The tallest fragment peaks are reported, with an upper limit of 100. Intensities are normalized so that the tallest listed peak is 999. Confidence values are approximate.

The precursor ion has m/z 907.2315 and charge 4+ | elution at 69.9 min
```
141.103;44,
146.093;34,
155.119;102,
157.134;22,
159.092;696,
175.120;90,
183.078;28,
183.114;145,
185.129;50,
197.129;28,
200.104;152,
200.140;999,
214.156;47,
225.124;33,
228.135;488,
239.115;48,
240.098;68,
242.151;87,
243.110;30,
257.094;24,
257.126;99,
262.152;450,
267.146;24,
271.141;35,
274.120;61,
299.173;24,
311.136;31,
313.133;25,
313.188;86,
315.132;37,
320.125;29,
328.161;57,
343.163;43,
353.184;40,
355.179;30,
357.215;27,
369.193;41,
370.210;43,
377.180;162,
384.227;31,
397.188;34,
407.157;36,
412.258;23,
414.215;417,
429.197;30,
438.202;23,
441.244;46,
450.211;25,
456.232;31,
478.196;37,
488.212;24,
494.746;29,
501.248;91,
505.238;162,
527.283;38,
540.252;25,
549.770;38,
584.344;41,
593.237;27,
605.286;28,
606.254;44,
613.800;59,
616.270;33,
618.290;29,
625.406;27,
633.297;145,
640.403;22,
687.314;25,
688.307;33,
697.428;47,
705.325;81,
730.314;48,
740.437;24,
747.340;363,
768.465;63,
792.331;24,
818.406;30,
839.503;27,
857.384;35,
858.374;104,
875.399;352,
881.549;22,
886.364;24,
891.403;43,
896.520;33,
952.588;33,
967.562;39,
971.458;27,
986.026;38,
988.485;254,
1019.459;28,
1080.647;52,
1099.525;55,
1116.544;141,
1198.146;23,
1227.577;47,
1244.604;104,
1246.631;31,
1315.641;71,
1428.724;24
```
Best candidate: NLWSGFDAQVIAQALKIDVQLAQQLQNQQDSR
Reliability: 0.99
Next best: none
Mods: none
Formula: C158H253N47O51
Monoisotopic mass: 3624.8649 Da
Error: +8.8 ppm
Bond coverage: 19 of 31
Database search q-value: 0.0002
Precursor neutral mass: 3624.897 Da
Order not fixed by the main ion series: N1-L2, G5-A8, V10-I11, A12-D18, V19-Q20
Fragment matches:
ion	m/z
y1	175.120
y2	262.152
y3	377.180
y4	505.238
y5	633.297
y6	747.340
y7	875.399
y7^2	438.202
y8	988.485
y8^2	494.746
y9	1116.544
y10	1244.604
y11	1315.641
y12	1428.724
y21^2	1198.146
b2	228.135
b3	414.215
b4	501.248
b8	891.403
b9	1019.459
b18^2	986.026
y4-NH3	488.212
y5-NH3	616.270
y6-NH3	730.314
y7-H2O	857.384
y7-NH3	858.374
y7-H2O^2	429.197
y8-NH3	971.458
y9-NH3	1099.525
y9-H2O^2	549.770
y10-NH3	1227.577
y10-H2O^2	613.800
b3-NH3	397.188
b6-NH3	688.307
a2	200.140
int IA-CO	157.134
int IA	185.129
int AQ	200.104
int QL-CO	214.156
int QL	242.151
int QN	243.110
int QQ	257.126
int AQA	271.141
int WS	274.120
int AQV	299.173
int IAQ	313.188
int DAQ	315.132
int GFD	320.125
int AQQ	328.161
int DVQ	343.163
int KID	357.215
int QQL	370.210
int IAQA	384.227
int SGFD	407.157
int AQVI	412.258
int QLAQ	441.244
immonium W	159.092

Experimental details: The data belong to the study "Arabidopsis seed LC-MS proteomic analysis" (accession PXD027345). Sampled organism(s): Arabidopsis thaliana. Experimental condition: strain: Columbia-0; material: germinating seeds; genotype: wild type; extract: total protein, chloroform/methanol precipitation, tryptic digest. Proteins were digested with trypsin. Which instrument and fragmentation? Q Exactive HF and HCD.